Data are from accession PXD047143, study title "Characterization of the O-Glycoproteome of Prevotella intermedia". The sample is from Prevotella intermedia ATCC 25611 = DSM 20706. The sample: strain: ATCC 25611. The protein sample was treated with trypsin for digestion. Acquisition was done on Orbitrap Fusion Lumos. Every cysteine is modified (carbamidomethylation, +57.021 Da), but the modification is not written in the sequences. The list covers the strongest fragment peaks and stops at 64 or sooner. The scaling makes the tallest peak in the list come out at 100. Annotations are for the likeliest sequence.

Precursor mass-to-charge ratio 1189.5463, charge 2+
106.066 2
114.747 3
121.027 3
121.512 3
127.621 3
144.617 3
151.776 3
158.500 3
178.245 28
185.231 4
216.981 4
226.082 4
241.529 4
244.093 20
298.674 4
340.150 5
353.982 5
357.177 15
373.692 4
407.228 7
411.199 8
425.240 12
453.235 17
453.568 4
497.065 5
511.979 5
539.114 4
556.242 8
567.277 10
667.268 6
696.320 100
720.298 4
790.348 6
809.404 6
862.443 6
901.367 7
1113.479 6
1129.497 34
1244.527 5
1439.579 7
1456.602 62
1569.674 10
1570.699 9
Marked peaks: 696.320 (b6), 1456.602 (y12), 1129.497 (y9), 244.093 (internal NE), 453.235 (b4), 357.177 (internal LNE), 425.240 (a4), 567.277 (b5), 1569.674 (y13), 411.199 (internal PNQA), 556.242 (y4), 901.367 (y7-NH3), 1439.579 (y12-NH3), 667.268 (internal PDDPNQ), 790.348 (y6), 809.404 (b7), 1244.527 (y10), 340.150 (b3), 720.298 (y12-NH3²⁺), 226.082 (internal NE-H2O)
Match: (-18.01)-EDLLNEIIPDDPNQAYDMYK
Probability correct: 75%
Neutral mass: 2377.078 Da